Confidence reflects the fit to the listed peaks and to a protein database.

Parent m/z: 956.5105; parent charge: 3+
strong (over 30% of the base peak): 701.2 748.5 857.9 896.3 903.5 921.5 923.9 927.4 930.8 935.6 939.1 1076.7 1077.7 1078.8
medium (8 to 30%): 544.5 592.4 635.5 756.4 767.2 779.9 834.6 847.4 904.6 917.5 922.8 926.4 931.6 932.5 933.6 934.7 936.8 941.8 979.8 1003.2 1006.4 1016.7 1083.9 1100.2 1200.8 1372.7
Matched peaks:
544.5 → b(4)
748.5 → b(13)²⁺
756.4 → b(6)
834.6 → y(8)
857.9 → y(17)²⁺
896.3 → b(16)²⁺
903.5 → b(7)
917.5 → y(18)-H2O²⁺
926.4 → y(18)²⁺
1016.7 → b(8)
1077.7 → y(10)
1078.8 → y(10) iso1
1372.7 → y(13)
Proposed sequence: (+229.16)-ATAAVIFLHGLGDTGHGWAEAFAGIR 90%
Molecular formula: C129[13C]4H200N35[15N]O35
Share of listed intensity explained: 40%
Protein: Acyl-protein thioesterase 1 (LYPLA1, O75608)
Protein positions: 20-45
Order taken from the database: A1-A4, V5-I6, G10-D13, T14-H16, G17-W18, A19-R26

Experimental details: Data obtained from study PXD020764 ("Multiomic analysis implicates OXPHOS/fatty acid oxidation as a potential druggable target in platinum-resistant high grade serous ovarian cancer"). Material from Homo sapiens was analysed. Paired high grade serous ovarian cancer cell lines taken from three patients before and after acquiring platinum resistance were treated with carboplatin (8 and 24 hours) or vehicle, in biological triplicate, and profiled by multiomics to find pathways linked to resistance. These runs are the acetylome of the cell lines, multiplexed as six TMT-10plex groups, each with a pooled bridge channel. The sample: material: cells; health: high grade serous ovarian cancer; extract: acetyl-lysine peptide enrichment (acetylome); multiplexed conditions: cell line pairs (platinum-sensitive and resistant), carboplatin 8 h, 24 h or vehicle, plus bridge channel. Digestion protease: trypsin. The instrument was Orbitrap Fusion, and the fragmentation method was CID. Fragments were measured at unit resolution, so match them within 0.5 m/z.